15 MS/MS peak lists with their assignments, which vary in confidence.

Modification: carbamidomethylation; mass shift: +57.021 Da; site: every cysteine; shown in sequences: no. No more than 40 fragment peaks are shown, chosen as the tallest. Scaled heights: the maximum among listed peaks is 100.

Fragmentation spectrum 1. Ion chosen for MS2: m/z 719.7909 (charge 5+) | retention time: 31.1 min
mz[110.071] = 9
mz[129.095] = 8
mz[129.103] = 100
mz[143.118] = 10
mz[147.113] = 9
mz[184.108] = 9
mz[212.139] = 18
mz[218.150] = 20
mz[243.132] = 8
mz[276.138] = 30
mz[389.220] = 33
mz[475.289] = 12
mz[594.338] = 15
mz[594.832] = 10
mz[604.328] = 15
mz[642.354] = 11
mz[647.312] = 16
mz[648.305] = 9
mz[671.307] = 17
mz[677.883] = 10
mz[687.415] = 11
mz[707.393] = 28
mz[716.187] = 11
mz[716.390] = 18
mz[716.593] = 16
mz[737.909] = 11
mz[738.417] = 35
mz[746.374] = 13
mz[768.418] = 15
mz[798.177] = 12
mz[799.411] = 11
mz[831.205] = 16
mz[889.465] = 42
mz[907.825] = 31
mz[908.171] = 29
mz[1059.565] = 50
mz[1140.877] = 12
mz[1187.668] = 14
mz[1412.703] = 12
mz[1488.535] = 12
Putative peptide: M[Oxidation]KIEEVKSTTKTQRIASHSHVKGLGLDESGLAK (90%)
Identified fragments: 110.071 imm(H) | 129.103 y1-H2O | 147.113 y1 | 212.139 b2-CH4SO | 218.150 y2 | 243.132 int IE | 276.138 b2 | 389.220 b3 | 475.289 y5 | 594.338 y12²⁺ | 604.328 y6 | 647.312 b5 | 716.187 p-H2O⁵⁺ | 716.390 p-NH3⁵⁺ | 716.593 p-NH3⁵⁺ isotope | 746.374 b6 | 889.465 y9 | 907.825 y26³⁺ | 1059.565 y11 | 1187.668 y12

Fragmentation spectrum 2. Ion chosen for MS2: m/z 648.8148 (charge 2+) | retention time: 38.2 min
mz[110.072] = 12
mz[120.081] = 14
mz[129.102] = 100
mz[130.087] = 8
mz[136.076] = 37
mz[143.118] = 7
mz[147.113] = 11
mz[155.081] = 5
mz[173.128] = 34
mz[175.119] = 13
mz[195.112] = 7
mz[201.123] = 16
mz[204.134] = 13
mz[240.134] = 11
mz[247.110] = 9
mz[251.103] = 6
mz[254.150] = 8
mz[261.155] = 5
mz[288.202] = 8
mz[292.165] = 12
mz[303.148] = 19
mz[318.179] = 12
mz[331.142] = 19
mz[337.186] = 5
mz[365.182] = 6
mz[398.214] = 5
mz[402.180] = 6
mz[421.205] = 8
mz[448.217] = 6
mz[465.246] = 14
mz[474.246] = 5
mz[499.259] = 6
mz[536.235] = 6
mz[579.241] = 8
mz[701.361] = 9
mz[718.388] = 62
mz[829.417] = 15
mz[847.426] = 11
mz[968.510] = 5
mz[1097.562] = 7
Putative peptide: [Carbamyl]-DYKEPGVFNGK (99%)
Identified fragments: 120.081 imm(F) | 129.102 y1-H2O | 130.087 y1-NH3 | 136.076 imm(Y) | 147.113 y1 | 204.134 y2 | 254.150 int PGV | 318.179 y3 | 421.205 int YKE | 448.217 y4-NH3 | 465.246 y4 | 579.241 b4 | 701.361 y7-NH3 | 718.388 y7 | 829.417 y8-H2O | 847.426 y8

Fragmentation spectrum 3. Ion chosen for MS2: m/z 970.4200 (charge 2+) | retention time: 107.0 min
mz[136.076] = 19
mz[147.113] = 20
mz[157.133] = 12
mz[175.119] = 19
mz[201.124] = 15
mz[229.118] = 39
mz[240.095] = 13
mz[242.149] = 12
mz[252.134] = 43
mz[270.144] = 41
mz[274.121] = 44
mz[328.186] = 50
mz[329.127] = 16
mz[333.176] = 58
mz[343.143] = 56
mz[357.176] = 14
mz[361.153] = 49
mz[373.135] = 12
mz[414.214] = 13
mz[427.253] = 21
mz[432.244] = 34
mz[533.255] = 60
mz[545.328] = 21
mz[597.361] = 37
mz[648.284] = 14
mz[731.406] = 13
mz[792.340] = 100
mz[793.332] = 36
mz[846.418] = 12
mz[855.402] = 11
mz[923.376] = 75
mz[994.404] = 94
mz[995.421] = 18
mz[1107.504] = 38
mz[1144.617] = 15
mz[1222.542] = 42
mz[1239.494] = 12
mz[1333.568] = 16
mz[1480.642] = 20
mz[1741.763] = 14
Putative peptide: LCSVEQDLAMGSDAEGEK selected as M+1 (80%) or LCSVEQ[Deamidated]DLAMGSDAEGEK (10%)
The 1 Da shift has two readings: isotope or deamidation.
Identified fragments (first sequence): 147.113 y1 | 201.124 int VE-CO | 229.118 int VE | 274.121 b2 | 333.176 y3 | 343.143 b3-H2O | 357.176 int VEQ | 361.153 b3 | 373.135 int EQD | 533.255 y5 | 648.284 y6 | 792.340 y8 | 923.376 y9 | 994.404 y10 | 1107.504 y11 | 1222.542 y12 | 1333.568 y13-NH3

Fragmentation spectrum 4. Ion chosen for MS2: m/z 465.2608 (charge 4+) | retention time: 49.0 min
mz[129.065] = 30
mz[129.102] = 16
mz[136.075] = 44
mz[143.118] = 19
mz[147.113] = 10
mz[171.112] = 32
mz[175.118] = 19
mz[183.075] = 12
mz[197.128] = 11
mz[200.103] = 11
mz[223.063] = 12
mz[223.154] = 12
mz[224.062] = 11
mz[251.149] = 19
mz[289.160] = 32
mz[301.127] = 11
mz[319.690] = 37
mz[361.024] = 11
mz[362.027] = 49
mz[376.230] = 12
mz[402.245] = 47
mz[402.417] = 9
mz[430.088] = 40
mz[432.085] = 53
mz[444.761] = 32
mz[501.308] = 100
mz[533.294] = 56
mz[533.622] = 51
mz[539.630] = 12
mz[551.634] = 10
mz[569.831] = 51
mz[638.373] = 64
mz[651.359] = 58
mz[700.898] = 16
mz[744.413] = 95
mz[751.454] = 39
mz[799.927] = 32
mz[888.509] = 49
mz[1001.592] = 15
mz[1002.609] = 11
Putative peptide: LGAQSVYHLHIHVLGGR selected as M+1 (90%)
Identified fragments: 129.065 int GA | 136.075 imm(Y) | 143.118 a2 | 171.112 b2 | 175.118 y1 | 200.103 int AQ | 223.154 int HL-CO | 251.149 int HL | 289.160 y3 | 301.127 int YH | 319.690 y6²⁺ | 376.230 y7²⁺ | 402.245 y4 | 444.761 y8²⁺ | 501.308 y5 | 569.831 y10²⁺ | 638.373 y6 | 651.359 y11²⁺ | 700.898 y12²⁺ | 744.413 y13²⁺ | 751.454 y7 | 799.927 y14-NH3²⁺ | 888.509 y8 | 1001.592 y9

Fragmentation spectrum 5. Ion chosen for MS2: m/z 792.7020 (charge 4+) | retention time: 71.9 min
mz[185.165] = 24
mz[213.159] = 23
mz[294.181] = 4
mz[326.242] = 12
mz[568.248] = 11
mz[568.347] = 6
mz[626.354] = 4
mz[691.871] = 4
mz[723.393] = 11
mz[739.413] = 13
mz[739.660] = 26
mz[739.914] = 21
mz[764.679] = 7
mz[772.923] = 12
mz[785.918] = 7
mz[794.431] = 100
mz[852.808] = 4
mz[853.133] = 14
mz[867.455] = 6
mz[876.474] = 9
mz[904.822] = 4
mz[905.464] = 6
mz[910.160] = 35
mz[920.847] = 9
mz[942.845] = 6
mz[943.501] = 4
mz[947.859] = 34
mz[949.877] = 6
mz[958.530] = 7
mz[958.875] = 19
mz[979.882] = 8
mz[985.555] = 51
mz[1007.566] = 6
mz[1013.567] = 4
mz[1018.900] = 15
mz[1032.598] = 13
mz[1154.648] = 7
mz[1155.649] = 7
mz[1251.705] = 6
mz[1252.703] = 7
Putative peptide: LVIITAGARQQEGESRLNLVQRNVNIFK selected as M+1 (90%)
Identified fragments: 185.165 a2 | 213.159 b2 | 294.181 y2 | 326.242 b3 | 739.413 y26⁴⁺ | 739.660 y26⁴⁺ isotope | 739.914 y26⁴⁺ 2nd isotope | 852.808 y22³⁺ | 876.474 y23³⁺ | 910.160 y24³⁺ | 920.847 b25³⁺ | 947.859 y25³⁺ | 958.530 b26³⁺ | 985.555 y26³⁺ | 1007.566 b27³⁺

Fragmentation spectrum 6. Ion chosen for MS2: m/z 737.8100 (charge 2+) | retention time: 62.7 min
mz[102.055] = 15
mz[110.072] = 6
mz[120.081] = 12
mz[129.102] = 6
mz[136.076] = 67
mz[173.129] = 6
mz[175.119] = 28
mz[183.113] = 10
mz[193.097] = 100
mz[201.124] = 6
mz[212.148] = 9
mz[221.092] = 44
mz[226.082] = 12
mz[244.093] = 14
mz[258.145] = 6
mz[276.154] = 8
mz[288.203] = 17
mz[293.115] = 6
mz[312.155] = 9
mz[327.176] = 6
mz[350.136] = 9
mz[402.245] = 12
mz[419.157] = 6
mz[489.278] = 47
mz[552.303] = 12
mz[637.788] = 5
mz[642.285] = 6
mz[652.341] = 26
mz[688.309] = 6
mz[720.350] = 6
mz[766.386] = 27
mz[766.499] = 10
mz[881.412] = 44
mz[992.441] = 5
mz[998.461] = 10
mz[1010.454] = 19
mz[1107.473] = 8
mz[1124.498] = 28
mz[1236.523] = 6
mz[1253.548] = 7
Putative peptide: GYENEDNYSNIR selected as M+1 (90%)
Identified fragments: 102.055 imm(E) | 136.076 imm(Y) | 175.119 y1 | 193.097 a2 | 221.092 b2 | 226.082 int EN-H2O | 244.093 int EN | 288.203 y2 | 293.115 int YE | 350.136 b3 | 402.245 y3 | 489.278 y4 | 652.341 y5 | 766.386 y6 | 881.412 y7 | 992.441 y8-H2O | 1010.454 y8 | 1107.473 y9-NH3 | 1124.498 y9 | 1236.523 y10-NH3 | 1253.548 y10

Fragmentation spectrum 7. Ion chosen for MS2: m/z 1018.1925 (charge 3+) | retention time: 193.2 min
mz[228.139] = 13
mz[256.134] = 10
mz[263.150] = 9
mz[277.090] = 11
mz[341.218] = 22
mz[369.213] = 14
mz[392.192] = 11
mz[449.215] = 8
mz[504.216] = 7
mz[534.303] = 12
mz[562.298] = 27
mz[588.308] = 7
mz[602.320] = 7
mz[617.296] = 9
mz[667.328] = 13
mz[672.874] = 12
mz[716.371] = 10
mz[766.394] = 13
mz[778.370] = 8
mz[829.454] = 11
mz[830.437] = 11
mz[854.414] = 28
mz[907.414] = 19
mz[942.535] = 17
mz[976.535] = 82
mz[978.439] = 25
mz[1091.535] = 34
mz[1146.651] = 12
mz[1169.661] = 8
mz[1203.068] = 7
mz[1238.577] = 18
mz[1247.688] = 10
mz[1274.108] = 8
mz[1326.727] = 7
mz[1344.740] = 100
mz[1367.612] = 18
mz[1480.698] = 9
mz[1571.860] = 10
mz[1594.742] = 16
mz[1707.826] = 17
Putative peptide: [Carbamyl]-HVEGLSEEAIMELNLPTGIPIVYELDK (90%)
Identified fragments: 341.218 int LNL | 369.213 int LPTG | 602.320 int PIVYE | 667.328 y5 | 672.874 y12²⁺ | 766.394 y6 | 976.535 y8 | 1247.688 y11 | 1326.727 y12-H2O | 1344.740 y12 | 1571.860 y14

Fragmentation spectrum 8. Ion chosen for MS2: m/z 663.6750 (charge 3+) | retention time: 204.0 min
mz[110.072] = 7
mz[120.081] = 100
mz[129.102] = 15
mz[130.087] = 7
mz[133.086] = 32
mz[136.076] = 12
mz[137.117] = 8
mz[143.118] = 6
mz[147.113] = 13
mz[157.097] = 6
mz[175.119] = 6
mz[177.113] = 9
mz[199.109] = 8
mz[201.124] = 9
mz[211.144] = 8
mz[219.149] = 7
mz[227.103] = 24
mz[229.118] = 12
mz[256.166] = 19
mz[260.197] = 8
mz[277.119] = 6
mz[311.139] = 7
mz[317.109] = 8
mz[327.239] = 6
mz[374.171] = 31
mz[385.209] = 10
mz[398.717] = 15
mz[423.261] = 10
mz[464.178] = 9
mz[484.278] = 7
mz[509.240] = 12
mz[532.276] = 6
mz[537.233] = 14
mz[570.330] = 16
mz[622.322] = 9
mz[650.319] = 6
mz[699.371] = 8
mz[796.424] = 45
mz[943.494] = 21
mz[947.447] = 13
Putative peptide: VGVVQ[Deamidated]FSNDVFPEFYLK (85%) or VGVVQFSN[Deamidated]DVFPEFYLK (10%)
Too few site-determining ions to place the modification firmly.
Identified fragments (first sequence): 120.081 imm(F) | 129.102 a2 | 130.087 y1-NH3 | 136.076 imm(Y) | 147.113 y1 | 157.097 b2 | 199.109 int PE-CO | 201.124 int VQ[Deamidated]-CO | 227.103 int PE | 229.118 int VQ[Deamidated] | 256.166 b3 | 260.197 y2 | 277.119 int Q[Deamidated]F | 311.139 int FY | 317.109 int SND | 374.171 int FPE | 385.209 int GVVQ[Deamidated] | 398.717 y6²⁺ | 423.261 y3 | 464.178 int FSND | 484.278 b5 | 537.233 int PEFY | 570.330 y4 | 650.319 int PEFYL | 699.371 y5 | 796.424 y6 | 943.494 y7 | 947.447 b9

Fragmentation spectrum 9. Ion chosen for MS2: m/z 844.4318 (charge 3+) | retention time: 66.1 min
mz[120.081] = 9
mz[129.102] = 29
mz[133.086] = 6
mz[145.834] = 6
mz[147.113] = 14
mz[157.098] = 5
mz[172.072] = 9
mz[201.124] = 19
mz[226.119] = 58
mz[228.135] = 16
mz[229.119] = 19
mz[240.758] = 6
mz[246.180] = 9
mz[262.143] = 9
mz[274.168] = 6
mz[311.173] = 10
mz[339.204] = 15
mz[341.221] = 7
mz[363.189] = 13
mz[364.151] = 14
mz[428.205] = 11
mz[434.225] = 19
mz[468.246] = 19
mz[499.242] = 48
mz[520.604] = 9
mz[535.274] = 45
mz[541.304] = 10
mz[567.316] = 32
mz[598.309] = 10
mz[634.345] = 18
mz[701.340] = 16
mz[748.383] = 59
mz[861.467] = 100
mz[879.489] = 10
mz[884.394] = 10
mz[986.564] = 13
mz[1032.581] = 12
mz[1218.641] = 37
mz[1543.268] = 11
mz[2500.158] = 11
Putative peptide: GVPQIEVTFDIDAN[Deamidated]GILNVTATDK (80%) or GVPQ[Deamidated]IEVTFDIDANGILNVTATDK (10%)
Too few site-determining ions to place the modification firmly.
Identified fragments (first sequence): 120.081 imm(F) | 129.102 a2 | 147.113 y1 | 157.098 b2 | 201.124 int VT | 226.119 int PQ | 228.135 int LN | 229.119 int EV | 262.143 y2 | 339.204 int PQI | 341.221 int ILN | 363.189 y3 | 364.151 int TFD | 434.225 y4 | 468.246 int PQIE | 535.274 y5 | 567.316 int PQIEV | 634.345 y6 | 748.383 y7 | 861.467 y8

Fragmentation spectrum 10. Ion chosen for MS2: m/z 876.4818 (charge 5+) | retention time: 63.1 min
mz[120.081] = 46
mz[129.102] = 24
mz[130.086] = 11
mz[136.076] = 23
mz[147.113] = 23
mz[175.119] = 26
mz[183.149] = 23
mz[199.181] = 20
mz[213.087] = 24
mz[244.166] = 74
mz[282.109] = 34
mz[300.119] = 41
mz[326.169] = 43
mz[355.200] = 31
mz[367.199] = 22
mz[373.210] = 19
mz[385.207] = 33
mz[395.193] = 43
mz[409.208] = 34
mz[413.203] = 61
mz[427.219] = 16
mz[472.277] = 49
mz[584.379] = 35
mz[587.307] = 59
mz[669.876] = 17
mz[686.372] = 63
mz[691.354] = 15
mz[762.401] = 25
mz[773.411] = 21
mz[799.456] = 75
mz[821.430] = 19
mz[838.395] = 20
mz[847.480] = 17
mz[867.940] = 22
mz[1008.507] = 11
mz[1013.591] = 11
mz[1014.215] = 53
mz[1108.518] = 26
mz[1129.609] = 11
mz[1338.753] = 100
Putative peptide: NREPVQLETLSIRGNNIRYFILPDSLPLDTLLVDVEPK selected as M+1 (55%)
Identified fragments: 120.081 imm(F) | 129.102 y1-H2O | 130.086 y1-NH3 | 136.076 imm(Y) | 147.113 y1 | 213.087 int PD | 244.166 y2 | 282.109 int PDS-H2O | 300.119 int PDS | 326.169 int EPV | 355.200 y3-H2O | 373.210 y3 | 413.203 int LPDS | 427.219 int PLDT | 472.277 y4 | 587.307 y5 | 669.876 y12²⁺ | 686.372 y6 | 799.456 y7 | 1013.591 y9 | 1338.753 y12

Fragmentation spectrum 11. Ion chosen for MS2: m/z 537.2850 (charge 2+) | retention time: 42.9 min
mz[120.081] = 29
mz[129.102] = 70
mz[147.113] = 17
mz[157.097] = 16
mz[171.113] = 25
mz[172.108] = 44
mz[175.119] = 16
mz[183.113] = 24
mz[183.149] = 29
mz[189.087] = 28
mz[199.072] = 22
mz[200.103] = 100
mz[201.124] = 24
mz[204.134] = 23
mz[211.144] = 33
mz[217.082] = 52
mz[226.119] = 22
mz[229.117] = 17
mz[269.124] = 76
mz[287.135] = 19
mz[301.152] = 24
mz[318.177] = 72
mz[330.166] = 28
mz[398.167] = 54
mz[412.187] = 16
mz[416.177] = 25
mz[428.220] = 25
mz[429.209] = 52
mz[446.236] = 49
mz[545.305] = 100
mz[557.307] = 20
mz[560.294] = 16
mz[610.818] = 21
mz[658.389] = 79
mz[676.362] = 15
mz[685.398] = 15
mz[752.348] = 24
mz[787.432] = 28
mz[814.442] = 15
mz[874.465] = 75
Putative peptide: [Carbamyl]-GVSEIVQNGK (99%)
Identified fragments: 129.102 y1-H2O | 147.113 y1 | 172.108 a2 | 189.087 int SE-CO | 199.072 int SE-H2O | 200.103 b2 | 204.134 y2 | 217.082 int SE | 269.124 b3-H2O | 287.135 b3 | 301.152 y3-NH3 | 318.177 y3 | 330.166 int SEI | 398.167 b4-H2O | 416.177 b4 | 429.209 y4-NH3 | 446.236 y4 | 545.305 y5 | 658.389 y6 | 787.432 y7 | 874.465 y8

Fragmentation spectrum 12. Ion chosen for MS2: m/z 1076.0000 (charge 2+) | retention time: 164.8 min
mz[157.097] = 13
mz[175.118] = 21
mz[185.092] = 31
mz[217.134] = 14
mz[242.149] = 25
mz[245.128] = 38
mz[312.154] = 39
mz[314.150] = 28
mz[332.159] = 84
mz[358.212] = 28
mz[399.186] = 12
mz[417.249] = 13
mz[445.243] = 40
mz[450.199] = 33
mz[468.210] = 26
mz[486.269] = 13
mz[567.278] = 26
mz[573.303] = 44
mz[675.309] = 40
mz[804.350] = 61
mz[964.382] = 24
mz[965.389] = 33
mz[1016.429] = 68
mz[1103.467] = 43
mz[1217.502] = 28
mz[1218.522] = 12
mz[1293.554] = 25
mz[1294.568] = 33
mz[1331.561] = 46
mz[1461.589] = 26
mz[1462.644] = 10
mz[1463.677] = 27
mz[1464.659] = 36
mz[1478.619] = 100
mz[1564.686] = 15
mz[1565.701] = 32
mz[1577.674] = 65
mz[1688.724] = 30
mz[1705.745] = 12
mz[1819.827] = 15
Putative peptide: SPFLQVFNNSPDESSYYR selected as M+1 (90%)
Identified fragments: 157.097 a2 | 175.118 y1 | 185.092 b2 | 217.134 int PF-CO | 242.149 int LQ | 245.128 int PF | 314.150 b3-H2O | 332.159 b3 | 358.212 int PFL | 417.249 a4 | 445.243 b4 | 486.269 int PFLQ | 573.303 b5 | 675.309 y5 | 804.350 y6 | 1016.429 y8 | 1103.467 y9 | 1217.502 y10 | 1331.561 y11 | 1461.589 y12-NH3 | 1478.619 y12 | 1577.674 y13 | 1688.724 y14-NH3 | 1705.745 y14

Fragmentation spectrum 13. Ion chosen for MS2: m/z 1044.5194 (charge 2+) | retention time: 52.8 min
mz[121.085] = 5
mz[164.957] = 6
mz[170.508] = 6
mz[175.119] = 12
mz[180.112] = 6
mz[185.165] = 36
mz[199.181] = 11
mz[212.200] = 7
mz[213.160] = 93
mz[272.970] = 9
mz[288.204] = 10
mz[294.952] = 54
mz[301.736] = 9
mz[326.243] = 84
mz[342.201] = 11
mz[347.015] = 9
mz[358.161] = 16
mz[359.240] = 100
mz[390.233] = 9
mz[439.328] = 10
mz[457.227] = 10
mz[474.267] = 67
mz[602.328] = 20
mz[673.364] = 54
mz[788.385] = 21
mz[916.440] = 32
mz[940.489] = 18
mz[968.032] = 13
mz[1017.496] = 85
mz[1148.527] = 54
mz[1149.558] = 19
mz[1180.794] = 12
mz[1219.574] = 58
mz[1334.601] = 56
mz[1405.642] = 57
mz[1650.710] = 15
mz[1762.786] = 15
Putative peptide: LVILDEADAMTQDAQN[Deamidated]ALR (99%)
Identified fragments: 175.119 y1 | 185.165 a2 | 213.160 b2 | 288.204 y2 | 326.243 b3 | 342.201 int ILD | 358.161 int LDE | 359.240 y3 | 439.328 b4 | 474.267 y4 | 602.328 y5 | 673.364 y6 | 788.385 y7 | 916.440 y8 | 940.489 b9 | 1017.496 y9 | 1148.527 y10 | 1219.574 y11 | 1334.601 y12 | 1405.642 y13 | 1762.786 y16

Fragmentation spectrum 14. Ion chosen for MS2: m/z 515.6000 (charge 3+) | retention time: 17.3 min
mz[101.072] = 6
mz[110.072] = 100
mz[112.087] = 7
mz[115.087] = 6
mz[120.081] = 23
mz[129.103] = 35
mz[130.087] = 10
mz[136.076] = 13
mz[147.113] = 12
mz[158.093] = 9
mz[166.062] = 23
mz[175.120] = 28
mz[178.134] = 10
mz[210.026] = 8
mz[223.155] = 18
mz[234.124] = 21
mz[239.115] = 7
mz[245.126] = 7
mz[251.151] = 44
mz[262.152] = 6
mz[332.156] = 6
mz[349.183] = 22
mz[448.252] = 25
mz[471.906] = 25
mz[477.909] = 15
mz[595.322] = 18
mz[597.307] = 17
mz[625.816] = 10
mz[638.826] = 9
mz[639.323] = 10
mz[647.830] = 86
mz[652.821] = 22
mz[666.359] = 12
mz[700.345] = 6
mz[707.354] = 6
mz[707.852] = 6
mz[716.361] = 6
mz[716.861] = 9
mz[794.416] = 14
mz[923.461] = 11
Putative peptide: LHTNREGAAFVSSR (90%)
Identified fragments: 110.072 imm(H) | 112.087 imm(R-NH3) | 120.081 imm(F) | 158.093 y1-NH3 | 175.120 y1 | 223.155 a2 | 239.115 int HT | 245.126 y2-NH3 | 251.151 b2 | 262.152 y2 | 332.156 y3-NH3 | 349.183 y3 | 448.252 y4 | 477.909 y13³⁺ | 595.322 y5 | 597.307 y11²⁺ | 638.826 y12-H2O²⁺ | 639.323 y12-NH3²⁺ | 647.830 y12²⁺ | 666.359 y6 | 707.354 y13-H2O²⁺ | 707.852 y13-NH3²⁺ | 716.361 y13²⁺ | 716.861 y13²⁺ isotope | 794.416 y8 | 923.461 y9

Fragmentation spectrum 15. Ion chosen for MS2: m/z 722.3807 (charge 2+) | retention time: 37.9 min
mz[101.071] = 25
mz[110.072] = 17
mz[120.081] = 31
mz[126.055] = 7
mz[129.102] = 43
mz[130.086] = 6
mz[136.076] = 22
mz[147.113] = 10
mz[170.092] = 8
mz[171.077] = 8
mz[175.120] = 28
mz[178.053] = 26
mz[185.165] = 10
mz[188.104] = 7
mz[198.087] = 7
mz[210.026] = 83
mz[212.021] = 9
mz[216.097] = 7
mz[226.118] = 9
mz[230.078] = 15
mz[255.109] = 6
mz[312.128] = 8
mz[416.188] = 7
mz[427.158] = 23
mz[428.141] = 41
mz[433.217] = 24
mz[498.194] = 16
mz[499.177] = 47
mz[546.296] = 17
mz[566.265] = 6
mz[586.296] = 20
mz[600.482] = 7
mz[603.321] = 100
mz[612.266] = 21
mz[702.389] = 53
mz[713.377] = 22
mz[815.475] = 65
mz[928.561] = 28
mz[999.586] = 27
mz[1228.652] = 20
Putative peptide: QSGGN[Deamidated]ALLVGLGGSGR (99%)
Identified fragments: 101.071 a1 | 175.120 y1 | 188.104 a2 | 198.087 b2-H2O | 216.097 b2 | 230.078 int GGN[Deamidated] | 255.109 b3-H2O | 312.128 b4-H2O | 416.188 y5-NH3 | 427.158 b5-H2O | 428.141 b5-NH3 | 433.217 y5 | 498.194 b6-H2O | 499.177 b6-NH3 | 546.296 y6 | 586.296 y7-NH3 | 603.321 y7 | 612.266 b7-NH3 | 702.389 y8 | 713.377 p-H2O²⁺ | 815.475 y9 | 928.561 y10 | 999.586 y11 | 1228.652 y14

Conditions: The sample was taken from Homo sapiens. The digestion used trypsin. Note that fragmentation was by HCD.